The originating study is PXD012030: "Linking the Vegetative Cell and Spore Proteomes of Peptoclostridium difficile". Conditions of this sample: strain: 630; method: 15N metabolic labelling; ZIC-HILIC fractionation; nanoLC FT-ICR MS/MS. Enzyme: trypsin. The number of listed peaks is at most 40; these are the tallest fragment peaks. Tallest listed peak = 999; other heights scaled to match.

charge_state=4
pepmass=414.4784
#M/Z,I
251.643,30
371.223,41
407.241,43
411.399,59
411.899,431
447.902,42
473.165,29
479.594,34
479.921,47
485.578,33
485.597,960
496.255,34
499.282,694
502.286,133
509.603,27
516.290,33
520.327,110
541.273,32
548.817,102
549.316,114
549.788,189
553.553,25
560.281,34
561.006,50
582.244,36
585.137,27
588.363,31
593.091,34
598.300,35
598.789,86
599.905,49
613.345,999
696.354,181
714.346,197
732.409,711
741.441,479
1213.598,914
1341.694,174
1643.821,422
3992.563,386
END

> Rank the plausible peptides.
SILKDNQDKPNNIR, 99%

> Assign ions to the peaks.
y5 (613.345) | y12+++ (485.597) | y10 (1213.598) | y6 (741.441) | y9++ (549.788) | y11 (1341.694) | y10-NH3++ (598.789) | y11+++ (447.902) | y6++ (371.223) | y10-H2O++ (598.300) | y4 (516.290) | y9-NH3++ (541.273) | internal DNQD (473.165)

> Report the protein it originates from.
Uncharacterized protein (CD630_19430, Q187Q3), residues 15 to 28.